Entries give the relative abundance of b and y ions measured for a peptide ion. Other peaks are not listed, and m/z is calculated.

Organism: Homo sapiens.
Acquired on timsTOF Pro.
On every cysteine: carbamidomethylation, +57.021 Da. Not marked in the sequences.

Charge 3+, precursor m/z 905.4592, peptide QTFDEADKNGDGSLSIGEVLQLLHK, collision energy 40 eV
230.114   360 b2
284.172   895 y2
397.256   430 y3
490.300   211 y8++
492.209   184 b4
510.340   614 y4
518.811   474 y9++
525.230   1000 b9++
575.353   202 y10++
611.255   96 b11++
618.869   368 y11++
638.398   491 y5
683.281   360 b13++
692.289   553 b6
739.823   246 b14++
751.482   860 y6
783.339   798 b15++
807.316   105 b7
833.462   184 y16++
850.551   456 y7
890.484   623 y17++
935.411   96 b8
954.531   96 y18++
979.594   421 y8
1036.615   447 y9
1038.990   474 b20++
1047.563   219 y20++
1112.084   588 y21++
1149.699   509 y10
1169.598   184 y22++
1236.731   386 y11
1243.132   737 y23++
1293.656   96 y24++
1365.555   88 b13
1478.639   96 b14

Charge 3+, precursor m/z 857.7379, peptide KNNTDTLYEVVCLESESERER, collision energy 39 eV
243.145   848 b2
357.188   315 b3
446.710   435 y7++
458.236   478 b4
511.231   717 y8++
540.254   837 b9++
573.263   435 b5
589.305   109 y4
639.322   326 b11++
647.788   522 y10++
746.857   587 y12++
787.394   239 b7
805.380   337 y6
811.378   576 y13++
840.401   598 b14++
892.412   272 y7
892.910   326 y14++
949.452   109 y15++
950.458   989 b8
999.975   533 y16++
1057.489   130 y17++
1079.500   250 b9
1108.013   1000 y18++
1165.034   109 y19++
1178.569   359 b10
1222.056   348 y20++

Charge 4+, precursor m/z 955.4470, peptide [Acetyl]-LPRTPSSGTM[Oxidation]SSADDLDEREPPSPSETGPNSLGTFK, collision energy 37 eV
630.798   732 b12++
711.349   366 y14++
781.420   535 b7
950.974   873 y18++
1073.008   1000 y20++
1280.096   366 y24++

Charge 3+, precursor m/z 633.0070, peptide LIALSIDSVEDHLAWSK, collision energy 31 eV
227.175   428 b2
234.145   524 y2
298.213   607 b3
411.297   500 b4
420.224   940 y3
491.261   571 y4
493.241   333 y8++
586.291   1000 y10++
604.345   583 y5
643.804   464 y11++
700.346   857 y12++
741.404   571 y6
743.862   631 y13++
800.404   643 y14++
835.923   667 y15++
856.431   917 y7
892.465   119 y16++
985.474   583 y8
1084.542   417 y9
1171.574   524 y10
1286.601   667 y11

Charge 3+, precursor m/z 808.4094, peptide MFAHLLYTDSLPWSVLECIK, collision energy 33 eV
244.110   607 b4++
381.215   329 y6++
546.763   962 b9++
549.270   316 y4
566.297   1000 y9++
600.296   291 b5
662.354   759 y5
713.380   316 b6
848.455   392 y7
876.444   823 b7
1034.534   127 y8
1131.587   772 y9
1179.550   456 b10
1292.634   203 b11